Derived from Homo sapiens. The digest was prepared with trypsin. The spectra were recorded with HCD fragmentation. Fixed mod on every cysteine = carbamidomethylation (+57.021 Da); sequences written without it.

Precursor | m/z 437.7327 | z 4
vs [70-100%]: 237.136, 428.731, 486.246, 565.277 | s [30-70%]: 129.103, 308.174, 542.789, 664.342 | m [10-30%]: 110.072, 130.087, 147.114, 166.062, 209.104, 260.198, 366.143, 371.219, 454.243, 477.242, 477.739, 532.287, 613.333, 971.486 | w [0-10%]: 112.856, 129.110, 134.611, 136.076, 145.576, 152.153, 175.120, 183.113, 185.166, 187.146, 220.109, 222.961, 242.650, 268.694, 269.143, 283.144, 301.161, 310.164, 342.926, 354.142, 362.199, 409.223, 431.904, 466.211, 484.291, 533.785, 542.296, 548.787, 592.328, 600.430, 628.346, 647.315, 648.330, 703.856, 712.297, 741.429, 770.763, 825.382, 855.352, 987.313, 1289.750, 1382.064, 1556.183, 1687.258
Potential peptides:
- VHAEQVLN[Deamidated]DKESHIK, secure, 99%
Modified residues: deamidation on N8 | Precursor mass error: +6.6 ppm | Explained intensity: 73% | Bonds covered: 11 of 14 | Protein match: Melanoma inhibitory activity protein 2 (MIA2, Q96PC5) | Position in protein: 859-873 | Neutral mass: 1746.902 Da
What each peak is:
y8++	486.246
b5	565.277
b2	237.136
y7++	428.731
y9++	542.789
b3	308.174
y1-H2O	129.103
b6	664.342
y5	613.333
y1	147.114
y8	971.486
y2	260.198
y6++	371.219
immonium H	110.072
y8-H2O++ iso1	477.739
y8-H2O++	477.242
internal-HA	209.104
y1-NH3	130.087
b5++	283.144
b6-NH3	647.315
y6	741.429
y10++	592.328
y9-H2O++	533.785
y4	484.291
internal-ESH	354.142
y4++	242.650
y9+++	362.199